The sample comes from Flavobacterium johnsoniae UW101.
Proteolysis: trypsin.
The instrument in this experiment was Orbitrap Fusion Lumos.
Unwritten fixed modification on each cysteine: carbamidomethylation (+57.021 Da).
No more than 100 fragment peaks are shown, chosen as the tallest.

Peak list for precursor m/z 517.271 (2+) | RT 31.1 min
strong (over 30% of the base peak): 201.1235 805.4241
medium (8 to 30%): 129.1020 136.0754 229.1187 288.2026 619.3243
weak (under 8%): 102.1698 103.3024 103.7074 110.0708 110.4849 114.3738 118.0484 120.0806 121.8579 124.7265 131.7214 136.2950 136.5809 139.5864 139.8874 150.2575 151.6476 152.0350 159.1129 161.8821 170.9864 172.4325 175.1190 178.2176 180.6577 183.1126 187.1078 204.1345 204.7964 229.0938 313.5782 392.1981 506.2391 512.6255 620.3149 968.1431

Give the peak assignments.
392.1981: y3 +NMK
506.2391: y4 +N
619.3243: y5 +I
805.4241: y7 +SV
229.1187: b2 +DI
129.1020: y1-H2O
201.1235: a2
159.1129: int(SV-CO)
187.1078: int(SV)
229.0938: int(NN)

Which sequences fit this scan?
DISVINNMK, probability 95%

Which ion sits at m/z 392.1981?
m/z 392.1981 is identified as y3, representing the last 3 residues (NMK), charge 1+.

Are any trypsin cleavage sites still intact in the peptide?
No, none.

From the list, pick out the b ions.
b2.